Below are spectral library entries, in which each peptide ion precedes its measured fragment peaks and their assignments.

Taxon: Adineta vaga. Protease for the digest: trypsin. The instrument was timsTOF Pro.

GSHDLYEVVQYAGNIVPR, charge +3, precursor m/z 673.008
272.1738 / 7 = y2+
346.1396 / 7
352.1711 / 5
371.2405 / 30 = y3+
378.2180 / 6
397.1508 / 11 = b4+
400.2545 / 7
401.6718 / 5 = b7++
429.2243 / 7
437.2059 / 7
451.2076 / 8 = b8++
451.7049 / 14
479.7633 / 8
484.3252 / 6 = y4+
487.7426 / 6
500.2746 / 10
500.7397 / 7 = b9++
501.2441 / 15
509.2845 / 5 = y9++
509.7538 / 5
510.2340 / 13 = b5+
536.7782 / 23
547.3273 / 5
565.2725 / 8
572.9822 / 6
587.7584 / 5
596.7842 / 6
598.3712 / 10 = y5+
601.2781 / 5
602.3623 / 5
624.2979 / 5
628.3689 / 5
629.3409 / 7
630.2861 / 6
636.2943 / 5
638.3655 / 6 = y6-NH3+
645.3049 / 7
645.3694 / 5
646.3979 / 7
646.8071 / 6
655.3899 / 100 = y6+
667.3665 / 11
677.3845 / 5
688.3181 / 8
701.4286 / 5
714.3760 / 5
726.4261 / 92 = y7+
733.4238 / 22
774.3433 / 9 = a7+
784.3270 / 5 = b7-H2O+
802.3367 / 68 = b7+
846.5055 / 21
856.4633 / 11
874.4186 / 7
883.4036 / 6 = b8-H2O+
889.4908 / 65 = y8+
901.4073 / 92 = b8+
972.4893 / 9
1000.4728 / 20 = b9+
1000.5186 / 22 = y9-NH3+
1017.5504 / 35 = y9+
1072.5603 / 7
1116.6168 / 7 = y10+
1128.5396 / 17 = b10+
Confidence in the match: very strong

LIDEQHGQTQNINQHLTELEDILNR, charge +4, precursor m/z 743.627
226.0828 / 6
227.1722 / 6 = b2+
249.0993 / 5
355.1406 / 5
402.2465 / 24 = y3+
510.1964 / 10 = internal DEQH
515.3327 / 15 = y4+
516.3431 / 12
567.2529 / 8
575.7850 / 9 = b10++
586.2896 / 6 = b15+++
624.2985 / 6 = b11-NH3++
630.3577 / 37 = y5+
675.3435 / 5
676.8666 / 12 = y11++
695.2729 / 8
739.3661 / 7 = precursor-NH3++++
759.3992 / 32 = y6+
765.8381 / 7
766.3536 / 9
781.3893 / 6 = b20+++
792.0724 / 12
797.9178 / 16 = y13++
799.4263 / 7
808.8848 / 5
822.8924 / 8
823.3763 / 13
828.7454 / 6
834.7580 / 9
854.4604 / 6 = y14++
863.4290 / 5
865.8041 / 5
872.0994 / 15
872.4857 / 11 = y7+
875.4127 / 6
877.7717 / 5
878.9243 / 9 = b15++
904.0970 / 5
909.7725 / 12
910.1096 / 23
910.4398 / 44
911.4745 / 17 = y15++
911.9837 / 22 = y15++ M+1
915.7780 / 100 = y23+++
924.3796 / 6
947.4756 / 6
948.1272 / 10
953.4725 / 32 = y24+++
955.1477 / 7
967.9648 / 6
975.5090 / 8 = y16++
985.9851 / 8 = b17++
996.9547 / 7
1001.5340 / 6 = y8+
1022.4925 / 10 = b9+
1026.0334 / 7 = y17++
1038.4237 / 9
1050.5183 / 16 = b18++
1102.5730 / 17 = y9+
1116.0059 / 8
1118.5691 / 14 = y19++
1151.5015 / 6
1215.6641 / 12 = y10+
1230.0911 / 9
Confidence in the match: very strong

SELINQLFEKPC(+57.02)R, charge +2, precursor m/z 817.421
217.0834 / 12 = b2+
324.1732 / 13
330.1659 / 55 = b3+
356.1924 / 20 = internal INQ
388.2196 / 23
432.2047 / 99 = y3+
434.1996 / 10
443.2520 / 51 = b4+
468.2090 / 17
529.7349 / 11
530.7712 / 14 = y8-NH3++
539.2815 / 9 = y8++
540.2825 / 13
555.2354 / 10
557.2934 / 14 = b5+
560.2994 / 84 = y4+
562.2899 / 9
572.2702 / 11
588.7900 / 11
591.2800 / 10
596.3044 / 38 = y9++
599.8120 / 11
637.3314 / 11
645.3349 / 10
652.8422 / 46 = y10++
653.3310 / 13
667.3430 / 14 = b6-H2O+
668.3257 / 18 = b6-NH3+
685.3520 / 35 = b6+
689.3445 / 68 = y5+
695.3466 / 10
698.3158 / 19
700.8786 / 10 = y11-NH3++
701.3502 / 11
701.3798 / 12 = y11-NH3++ M+1
709.3819 / 54 = y11++
709.8857 / 55 = y11++ M+1
717.3763 / 10
718.8641 / 16
735.3799 / 10
753.3636 / 11
781.4105 / 14 = b7-NH3+
798.4330 / 31 = b7+
801.4164 / 21
807.4487 / 14
808.4155 / 23 = precursor-H2O++
808.9055 / 78 = precursor-NH3++
819.3443 / 13
819.3894 / 20 = y6-NH3+
819.9106 / 12
836.4068 / 100 = y6+
838.4053 / 38
838.4280 / 11
949.4967 / 37 = y7+
950.5002 / 39 = y7+ M+1
965.4435 / 11
1053.4884 / 11
1053.5662 / 10
1074.5533 / 9 = b9+
1077.5448 / 35 = y8+
1171.5590 / 13
1174.5785 / 13 = y9-NH3+
1191.5945 / 62 = y9+
1304.6827 / 10 = y10+
Confidence in the match: very strong

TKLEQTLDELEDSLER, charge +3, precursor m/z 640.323
230.1485 / 2 = b2+
243.1335 / 2 = internal LE
245.0762 / 3 = internal DE
304.1601 / 6 = y2+
330.1656 / 2 = internal TLD
343.2337 / 3 = b3+
358.1705 / 5
400.2242 / 2 = y3-NH3+
417.2466 / 8 = y3+
431.2211 / 2 = y7++
458.2257 / 5 = internal QTLD
459.2103 / 4 = internal TLDE
465.2524 / 5 = b8++
472.2424 / 2 = internal LEQT
472.2773 / 7 = b4+
489.3018 / 2
499.2778 / 2
504.2777 / 24 = y4+
515.7793 / 2
520.7659 / 3 = b9-H2O++
521.2659 / 5 = b9-NH3++
529.7735 / 6 = b9++
544.2523 / 3 = y9-H2O++
554.8026 / 2
556.2217 / 2
563.3112 / 3
569.2567 / 2
570.2410 / 2
572.3184 / 5
577.3124 / 2 = b10-H2O++
586.3143 / 5 = b10++
587.2706 / 6
600.3350 / 11 = b5+
602.2957 / 2
619.3043 / 77 = y5+
683.3725 / 10 = b6-H2O+
685.3628 / 3
700.3506 / 5
701.3757 / 22 = b6+
716.3372 / 3
730.3341 / 16 = y6-H2O+
748.3468 / 100 = y6+
752.8699 / 2
786.4680 / 2 = a7+
796.4603 / 3 = b7-H2O+
797.4384 / 2 = b7-NH3+
814.4648 / 18 = b7+
825.4044 / 3
829.3889 / 5
830.4217 / 2
843.4201 / 2 = y7-H2O+
861.4308 / 32 = y7+
911.4769 / 3 = b8-H2O+
929.4954 / 14 = b8+
972.4670 / 3 = y8-H2O+
973.4706 / 3 = y8-H2O+ M+1
990.4731 / 12 = y8+
1040.5265 / 3 = b9-H2O+
1058.5339 / 27 = b9+
1087.4907 / 3 = y9-H2O+
1105.4969 / 15 = y9+
1108.5057 / 2
1171.6262 / 7 = b10+
1172.6147 / 5
Confidence in the match: very strong

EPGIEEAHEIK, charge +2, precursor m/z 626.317
260.1949 / 7 = y2+
333.1922 / 4
338.1487 / 7 = internal EAH
351.2032 / 65
369.2139 / 6
371.2296 / 7 = y3-H2O+
379.2006 / 29 = b4-H2O+
390.2424 / 5
419.2068 / 7 = y7-H2O++
426.2307 / 6
432.2046 / 4 = b8++
433.1947 / 9
449.1808 / 8
451.2264 / 6
467.1913 / 11 = internal EEAH
469.1940 / 5
469.7153 / 4
484.7506 / 6 = y8++
487.7181 / 8 = b9-H2O++
504.7693 / 8
508.2406 / 9 = b5-H2O+
509.2462 / 12
513.2662 / 13 = y9++
526.3020 / 23 = y4+
553.7762 / 6
561.7952 / 30 = y10++
562.3123 / 4
567.7898 / 4
578.2184 / 14
580.2709 / 7
590.2618 / 5
596.2329 / 32
597.3369 / 40 = y5+
604.2706 / 7
608.3062 / 15
608.8002 / 11
617.3104 / 77 = precursor-H2O++
617.8435 / 4
663.3060 / 8
682.3221 / 4
691.3022 / 8
708.3514 / 6
708.3718 / 6 = y6-H2O+
709.3096 / 12
726.3318 / 4 = b7+
726.3779 / 86 = y6+
734.3541 / 8
748.3286 / 7
766.3414 / 15
819.4011 / 6
837.4147 / 36 = y7-H2O+
845.3768 / 18 = b8-H2O+
855.4208 / 100 = y7+
863.3864 / 8 = b8+
865.3961 / 5
879.4152 / 8
879.4336 / 5
968.5083 / 6 = y8+
974.4202 / 22 = b9-H2O+
976.4240 / 11
992.4330 / 9 = b9+
1007.5246 / 10 = y9-H2O+
1025.5289 / 34 = y9+
1087.5085 / 9 = b10-H2O+
Confidence in the match: very strong